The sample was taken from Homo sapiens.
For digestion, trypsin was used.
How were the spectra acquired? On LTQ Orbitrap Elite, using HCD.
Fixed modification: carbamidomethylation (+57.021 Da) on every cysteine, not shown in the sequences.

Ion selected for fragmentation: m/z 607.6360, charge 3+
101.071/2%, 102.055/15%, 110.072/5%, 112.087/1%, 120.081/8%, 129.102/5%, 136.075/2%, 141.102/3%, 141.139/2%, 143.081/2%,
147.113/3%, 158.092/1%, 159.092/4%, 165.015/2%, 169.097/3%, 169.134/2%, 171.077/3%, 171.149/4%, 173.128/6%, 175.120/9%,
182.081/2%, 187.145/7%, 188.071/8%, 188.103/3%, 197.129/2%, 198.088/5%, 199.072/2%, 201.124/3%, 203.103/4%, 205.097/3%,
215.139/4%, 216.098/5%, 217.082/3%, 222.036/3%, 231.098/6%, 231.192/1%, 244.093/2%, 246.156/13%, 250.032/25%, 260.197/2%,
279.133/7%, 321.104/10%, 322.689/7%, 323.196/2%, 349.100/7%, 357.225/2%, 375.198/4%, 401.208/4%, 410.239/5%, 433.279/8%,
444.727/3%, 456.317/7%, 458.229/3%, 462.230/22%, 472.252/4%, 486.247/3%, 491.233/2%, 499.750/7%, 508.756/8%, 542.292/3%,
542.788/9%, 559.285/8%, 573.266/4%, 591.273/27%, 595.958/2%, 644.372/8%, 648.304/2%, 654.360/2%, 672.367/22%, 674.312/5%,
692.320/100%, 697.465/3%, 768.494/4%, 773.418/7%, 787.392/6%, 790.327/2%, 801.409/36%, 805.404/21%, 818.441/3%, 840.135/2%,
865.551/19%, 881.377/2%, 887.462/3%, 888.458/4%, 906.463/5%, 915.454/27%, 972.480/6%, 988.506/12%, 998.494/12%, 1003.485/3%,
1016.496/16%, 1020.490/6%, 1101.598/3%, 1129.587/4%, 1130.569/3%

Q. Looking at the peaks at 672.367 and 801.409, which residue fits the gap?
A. The interval measures 129.042 and matches glutamate (E), residue mass 129.043.

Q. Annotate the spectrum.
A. 102.055: immonium E, 112.087: immonium R-17, 158.092: y1-17, 173.128: a2, 175.120: y1, 187.145: internal TL-28, 188.103: y3^2+, 197.129: internal TL-18, 198.088: internal NT-18, 199.072: internal ES-18, 201.124: b2, 203.103: internal TE-28, 215.139: internal TL, 216.098: internal NT, 217.082: internal ES, 231.098: internal TE, 244.093: internal EN, 246.156: y2, 357.225: b3, 375.198: y3, 401.208: b7^2+, 444.727: y8-18^2+, 458.229: b8^2+, 462.230: y4, 472.252: b4, 499.750: b9-18^2+, 508.756: b9^2+, 559.285: b5, 573.266: y5-18, 591.273: y5, 644.372: a6, 654.360: b6-18, 672.367: b6, 674.312: y6-18, 692.320: y6, 773.418: a7, 787.392: y7-18, 801.409: b7, 805.404: y7, 887.462: a8, 906.463: y8, 915.454: b8, 988.506: a9, 998.494: b9-18, 1016.496: b9, 1020.490: y9, 1129.587: b10

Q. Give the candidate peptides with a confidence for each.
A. SLRDSLENTLTESEAR - very strong, 99%

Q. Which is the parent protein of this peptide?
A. Keratin, type I cuticular Ha2 (KRT32, Q14532), residues 331 to 346.